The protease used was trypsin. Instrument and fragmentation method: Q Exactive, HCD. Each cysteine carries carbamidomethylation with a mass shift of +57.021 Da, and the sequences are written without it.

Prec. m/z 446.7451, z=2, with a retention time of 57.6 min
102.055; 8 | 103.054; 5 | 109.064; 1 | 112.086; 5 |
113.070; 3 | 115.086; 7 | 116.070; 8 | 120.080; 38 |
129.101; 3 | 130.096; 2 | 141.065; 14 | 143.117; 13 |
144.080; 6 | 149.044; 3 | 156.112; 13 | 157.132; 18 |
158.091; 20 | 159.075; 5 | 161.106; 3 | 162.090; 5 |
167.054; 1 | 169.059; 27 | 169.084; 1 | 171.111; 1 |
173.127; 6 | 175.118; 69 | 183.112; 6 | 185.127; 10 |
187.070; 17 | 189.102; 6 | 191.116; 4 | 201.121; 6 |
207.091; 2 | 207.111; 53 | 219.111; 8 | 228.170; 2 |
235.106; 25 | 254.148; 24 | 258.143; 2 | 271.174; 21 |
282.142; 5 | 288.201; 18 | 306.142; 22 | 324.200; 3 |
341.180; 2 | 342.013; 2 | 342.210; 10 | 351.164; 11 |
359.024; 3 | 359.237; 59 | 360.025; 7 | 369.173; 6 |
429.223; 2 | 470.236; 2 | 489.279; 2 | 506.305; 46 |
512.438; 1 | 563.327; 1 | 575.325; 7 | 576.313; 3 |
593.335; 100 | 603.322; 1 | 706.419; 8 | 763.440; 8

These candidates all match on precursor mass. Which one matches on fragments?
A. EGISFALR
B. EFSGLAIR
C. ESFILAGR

A
Tally of matched b and y ions: 8 for A, 4 for B and 2 for C.

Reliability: 0.99
Fragment matches:
102.06,a1
112.09,imm(R-NH3)
120.08,imm(F)
143.12,GI-CO internal
157.13,AL-CO internal
158.09,y1-NH3
159.08,a2
169.06,b2-H2O
171.11,GI internal
173.13,IS-CO internal
175.12,y1
183.11,IS-H2O internal
185.13,AL internal
187.07,b2
191.12,FA-CO internal
201.12,IS internal
207.11,SF-CO internal
219.11,FA internal
235.11,SF internal
258.14,GIS internal
271.17,y2-NH3
282.14,b3-H2O
288.20,y2
306.14,SFA internal
342.21,y3-NH3
359.24,y3
369.17,b4-H2O
489.28,y4-NH3
506.31,y4
575.33,y5-H2O
576.31,y5-NH3
593.34,y5
706.42,y6
763.44,y7